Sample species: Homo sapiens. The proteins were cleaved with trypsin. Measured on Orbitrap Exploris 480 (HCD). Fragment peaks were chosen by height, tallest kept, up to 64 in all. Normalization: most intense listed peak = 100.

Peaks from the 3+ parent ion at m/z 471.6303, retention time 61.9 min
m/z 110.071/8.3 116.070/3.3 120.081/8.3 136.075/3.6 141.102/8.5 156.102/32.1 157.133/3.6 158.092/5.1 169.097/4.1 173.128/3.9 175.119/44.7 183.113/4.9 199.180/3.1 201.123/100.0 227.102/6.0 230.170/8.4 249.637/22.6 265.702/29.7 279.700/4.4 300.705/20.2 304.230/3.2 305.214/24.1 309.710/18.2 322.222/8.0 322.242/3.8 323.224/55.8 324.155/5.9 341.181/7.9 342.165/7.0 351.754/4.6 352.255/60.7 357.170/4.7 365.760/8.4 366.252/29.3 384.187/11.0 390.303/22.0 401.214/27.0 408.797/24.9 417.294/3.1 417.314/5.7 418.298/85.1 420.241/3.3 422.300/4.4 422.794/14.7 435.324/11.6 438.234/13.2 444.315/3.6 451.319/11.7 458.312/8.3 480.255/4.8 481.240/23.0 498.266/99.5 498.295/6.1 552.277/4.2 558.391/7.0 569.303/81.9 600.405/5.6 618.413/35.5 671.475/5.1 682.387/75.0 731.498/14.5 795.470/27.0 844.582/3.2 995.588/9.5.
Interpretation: [+304.2071]-LTVLC[+57.0215]AK[+304.2071]
Confidence: more likely than not
Precursor neutral mass: 1411.869 Da
Peak annotations: 451.319 [y1], 682.387 [y3], 795.470 [y4], 995.588 [y6], 498.295 [y6++], 418.298 [b1], 618.413 [b3], 731.498 [b4], 600.405 [b3-H2O], 390.303 [a1], 305.214 [cleaved tag]